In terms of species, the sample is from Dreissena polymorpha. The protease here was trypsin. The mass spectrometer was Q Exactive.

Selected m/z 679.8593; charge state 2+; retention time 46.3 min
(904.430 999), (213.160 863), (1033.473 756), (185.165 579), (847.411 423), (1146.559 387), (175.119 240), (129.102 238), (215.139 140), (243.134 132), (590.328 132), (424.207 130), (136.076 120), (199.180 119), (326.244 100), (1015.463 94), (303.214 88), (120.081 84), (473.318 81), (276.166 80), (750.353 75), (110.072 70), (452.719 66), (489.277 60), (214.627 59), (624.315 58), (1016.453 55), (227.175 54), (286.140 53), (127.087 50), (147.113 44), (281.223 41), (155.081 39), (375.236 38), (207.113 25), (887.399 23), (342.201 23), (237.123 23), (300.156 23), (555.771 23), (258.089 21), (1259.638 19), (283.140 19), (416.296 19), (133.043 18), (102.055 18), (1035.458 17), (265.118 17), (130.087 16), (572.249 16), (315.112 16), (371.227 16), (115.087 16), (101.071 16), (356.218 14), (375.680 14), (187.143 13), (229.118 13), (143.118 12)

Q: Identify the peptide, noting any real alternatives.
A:
* VLIEGPC(cam)TNVTR: high

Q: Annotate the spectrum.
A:
102.055	imm(E)
127.087	int GP-CO
133.043	imm(C(cam))
155.081	int GP
175.119	y1
185.165	a2
199.180	int LI-CO
213.160	b2
215.139	int IE-CO
227.175	int LI
243.134	int IE
258.089	int PC(cam)
276.166	y2
300.156	int IEG
315.112	int GPC(cam)
326.244	b3
356.218	int LIE
375.236	y3
375.680	y6++
424.207	y7++
452.719	y8++
489.277	y4
572.249	int PC(cam)TNV
590.328	y5
750.353	y6
847.411	y7
887.399	y8-NH3
904.430	y8
1015.463	y9-H2O
1016.453	y9-NH3
1033.473	y9
1146.559	y10
1259.638	y11

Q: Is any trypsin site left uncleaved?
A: No site was missed.

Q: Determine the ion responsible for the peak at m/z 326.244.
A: The annotation at m/z 326.244 is b3, which stands for the first 3 residues (VLI), charge 1+.